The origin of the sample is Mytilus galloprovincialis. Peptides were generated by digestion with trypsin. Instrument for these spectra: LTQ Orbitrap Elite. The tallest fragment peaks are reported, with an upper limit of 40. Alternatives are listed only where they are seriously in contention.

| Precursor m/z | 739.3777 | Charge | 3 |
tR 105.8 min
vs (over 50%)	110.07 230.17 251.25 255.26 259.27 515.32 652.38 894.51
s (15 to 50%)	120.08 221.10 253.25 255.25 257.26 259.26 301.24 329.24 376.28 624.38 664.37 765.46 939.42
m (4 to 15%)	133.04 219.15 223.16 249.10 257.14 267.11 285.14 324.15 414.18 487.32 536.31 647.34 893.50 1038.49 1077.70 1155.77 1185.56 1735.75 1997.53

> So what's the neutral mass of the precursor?
The neutral mass is 2215.111 Da, from (m/z − 1.00728) × 3.

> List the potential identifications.
1. [TMT6plex]-VWHIEHFVC[Carbamidomethyl]DQC[Carbamidomethyl]K[TMT6plex] - confident, 99%

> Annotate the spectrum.
652.38 [b3] | 230.17 [tag ion] | 894.51 [b5] | 110.07 [H immonium] | 515.32 [b2] | 765.46 [b4] | 939.42 [y5] | 329.24 [b1] | 376.28 [y1] | 624.38 [a3] | 664.37 [y3] | 301.24 [a1] | 120.08 [F immonium] | 536.31 [y2] | 267.11 [internal EH] | 249.10 [internal EH-H2O] | 257.14 [internal HF-CO] | 285.14 [internal HF] | 1185.56 [y7] | 647.34 [y3-NH3] | 324.15 [internal WH] | 487.32 [a2] | 414.18 [internal EHF] | 133.04 [C(cam) immonium] | 1038.49 [y6]

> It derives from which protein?
LIM zinc-binding domain-containing protein (MGAL_10B092248A, A0A8B6FBW2), residues 339 to 351.

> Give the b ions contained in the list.
b1, b2, b3, b4 and b5.

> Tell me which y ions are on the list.
y1, y2, y3, y5, y6 and y7.